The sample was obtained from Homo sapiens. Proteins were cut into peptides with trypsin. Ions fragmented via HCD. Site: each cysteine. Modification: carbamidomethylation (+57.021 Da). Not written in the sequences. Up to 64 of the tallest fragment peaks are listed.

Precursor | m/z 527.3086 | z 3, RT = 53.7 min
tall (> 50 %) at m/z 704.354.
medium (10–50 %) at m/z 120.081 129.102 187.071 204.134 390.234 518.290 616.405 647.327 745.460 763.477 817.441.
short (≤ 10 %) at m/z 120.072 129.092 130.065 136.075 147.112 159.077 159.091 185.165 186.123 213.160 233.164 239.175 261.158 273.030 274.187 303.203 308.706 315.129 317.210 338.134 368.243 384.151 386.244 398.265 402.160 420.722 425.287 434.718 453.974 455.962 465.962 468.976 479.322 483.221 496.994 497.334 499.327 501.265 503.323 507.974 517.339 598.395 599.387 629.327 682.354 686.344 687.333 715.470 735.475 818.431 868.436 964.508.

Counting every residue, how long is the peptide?
14 amino acid residues.

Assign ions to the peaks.
mz,ion
120.081,F immonium
129.102,y1-H2O
147.112,y1
159.077,internal GE-CO
185.165,internal LV-CO
186.123,y2-H2O
187.071,internal GE
204.134,y2
213.160,internal LV
233.164,internal FL-CO
261.158,internal FL
303.203,y3
315.129,internal GEQ
390.234,y4
402.160,internal GEQS
501.265,y5-NH3
518.290,y5
599.387,b5-NH3
629.327,y6-H2O
647.327,y6
686.344,y7-H2O
687.333,y7-NH3
704.354,y7
763.477,b6
817.441,y8
964.508,y9

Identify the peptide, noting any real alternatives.
KFKLVFLGEQSVGK [99%]